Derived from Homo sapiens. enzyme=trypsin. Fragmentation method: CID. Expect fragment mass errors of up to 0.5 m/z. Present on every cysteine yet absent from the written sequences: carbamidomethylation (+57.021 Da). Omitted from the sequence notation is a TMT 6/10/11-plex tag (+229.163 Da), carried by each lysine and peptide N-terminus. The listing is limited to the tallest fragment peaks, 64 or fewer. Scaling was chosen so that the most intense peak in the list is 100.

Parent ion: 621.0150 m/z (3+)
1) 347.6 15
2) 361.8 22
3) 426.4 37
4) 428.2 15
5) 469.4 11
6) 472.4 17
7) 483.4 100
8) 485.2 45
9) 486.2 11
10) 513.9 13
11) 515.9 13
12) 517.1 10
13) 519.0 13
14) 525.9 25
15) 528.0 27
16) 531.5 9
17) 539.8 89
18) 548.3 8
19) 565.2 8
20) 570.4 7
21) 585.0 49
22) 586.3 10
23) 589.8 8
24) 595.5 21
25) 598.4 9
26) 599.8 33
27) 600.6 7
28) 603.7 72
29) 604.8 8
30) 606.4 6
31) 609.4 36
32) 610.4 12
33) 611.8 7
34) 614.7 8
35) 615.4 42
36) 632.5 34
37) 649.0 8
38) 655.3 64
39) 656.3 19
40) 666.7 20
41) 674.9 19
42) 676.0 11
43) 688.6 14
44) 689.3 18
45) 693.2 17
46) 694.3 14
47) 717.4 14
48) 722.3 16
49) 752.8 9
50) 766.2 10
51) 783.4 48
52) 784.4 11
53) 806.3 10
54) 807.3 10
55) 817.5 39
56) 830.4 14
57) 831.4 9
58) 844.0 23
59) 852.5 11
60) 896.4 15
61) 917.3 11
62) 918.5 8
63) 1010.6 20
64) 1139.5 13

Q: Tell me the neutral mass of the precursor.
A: First m/z − 1.00728, then × 3: 1860.023 Da.

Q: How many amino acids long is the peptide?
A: Peptide length = 15 residues.

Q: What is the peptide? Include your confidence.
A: QNLHENLQGLGPGVR (99%)

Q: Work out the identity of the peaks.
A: 428.2: y4; 485.2: y5; 598.4: y6; 655.3: y7; 783.4: y8; 896.4: y9; 1010.6: y10; 1139.5: y11; 570.4: y11++; 752.8: y14++; 722.3: b4; 361.8: b4++; 483.4: b6++; 539.8: b7++; 603.7: b8++; 632.5: b9++; 689.3: b10++; 717.4: b11++; 844.0: b14++; 426.4: b5++ or y12+++; 615.4: prec-H2O+++; 486.2: y5 iso1; 656.3: y7 iso1; 784.4: y8 iso1

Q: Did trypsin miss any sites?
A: No.

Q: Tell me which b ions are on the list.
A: b4, b6, b7, b8, b9, b10, b11 and b14.

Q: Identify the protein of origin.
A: Paladin (PALD1, Q9ULE6), residues 186 to 200.

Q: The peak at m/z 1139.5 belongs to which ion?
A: Peak at m/z 1139.5, assigned y11: the last 11 residues (ENLQGLGPGVR), charge 1+.